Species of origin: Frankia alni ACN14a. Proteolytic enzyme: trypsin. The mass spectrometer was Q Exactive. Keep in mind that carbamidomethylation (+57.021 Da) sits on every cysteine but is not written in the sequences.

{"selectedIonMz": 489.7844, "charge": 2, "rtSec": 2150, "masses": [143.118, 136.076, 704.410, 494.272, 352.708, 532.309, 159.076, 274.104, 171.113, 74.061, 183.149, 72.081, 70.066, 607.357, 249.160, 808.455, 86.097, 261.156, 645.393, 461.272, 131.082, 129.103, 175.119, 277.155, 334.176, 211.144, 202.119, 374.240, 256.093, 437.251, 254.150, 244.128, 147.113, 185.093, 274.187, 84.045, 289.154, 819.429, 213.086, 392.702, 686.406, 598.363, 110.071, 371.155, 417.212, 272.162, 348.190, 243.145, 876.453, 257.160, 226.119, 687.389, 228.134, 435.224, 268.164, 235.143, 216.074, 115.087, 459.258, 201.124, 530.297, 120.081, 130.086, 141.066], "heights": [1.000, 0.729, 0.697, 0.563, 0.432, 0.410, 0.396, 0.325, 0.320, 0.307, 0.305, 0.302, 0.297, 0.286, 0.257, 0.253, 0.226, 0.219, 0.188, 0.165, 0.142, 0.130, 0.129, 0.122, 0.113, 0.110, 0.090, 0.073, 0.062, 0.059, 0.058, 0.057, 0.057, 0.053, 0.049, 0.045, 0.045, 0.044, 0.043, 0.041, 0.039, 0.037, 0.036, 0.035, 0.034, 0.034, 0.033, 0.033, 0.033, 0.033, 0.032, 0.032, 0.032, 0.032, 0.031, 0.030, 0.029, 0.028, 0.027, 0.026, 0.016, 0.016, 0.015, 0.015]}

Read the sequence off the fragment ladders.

Precursor (2+) at m/z 489.7844: neutral mass 977.554 Da.

y series, reading in from the C-terminus, initial value water plus a proton (19.018):
y1 147.113: +128.095 = K
y2 261.156: +114.043 = N
y3 374.240: +113.084 = L/I
y4 461.272: +87.032 = S
y5 532.309: +71.037 = A
y6 645.393: +113.084 = L/I
y7 808.455: +163.062 = Y
Taking the last y ion from MH+ leaves 170.11 = a gap consistent with A + V, or G + L/I

For the b series, read from the N-terminus and start from a proton (1.007):
b2 171.113: +170.106 = a gap consistent with A + V, or G + L/I
b3 334.176: +163.063 = Y

So far the sequence reads {170.106}YLASLNK, with masses in place of the unread parts. L stands for leucine or isoleucine, which have the same mass.

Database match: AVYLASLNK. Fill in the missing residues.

AV weighs 170.106, for the gap of 170.106.
Peptide mass: 977.555 Da (calculated).

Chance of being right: 99%
Annotated peaks: 72.081 = V immonium, 86.097 = L/I immonium, 129.103 = y1-H2O, 130.086 = y1-NH3, 136.076 = Y immonium, 143.118 = a2, 147.113 = y1, 171.113 = b2, 201.124 = int. SL, 228.134 = int. LN, 243.145 = y2-H2O, 244.128 = y2-NH3, 249.160 = int. YL-CO, 254.150 = int. LAS-H2O, 261.156 = y2, 272.162 = int. LAS, 277.155 = int. YL, 334.176 = b3, 348.190 = int. YLA, 374.240 = y3, 435.224 = int. YLAS, 461.272 = y4, 532.309 = y5, 645.393 = y6, 808.455 = y7
Further peaks fit a co-eluting peptide: TGDPLGYVR (2+), giving 159.076 = b2, 175.119 = y1, 274.104 = b3, 274.187 = y2, 371.155 = b4, 437.251 = y3, 494.272 = y4, 607.357 = y5, 704.410 = y6, 876.453 = y8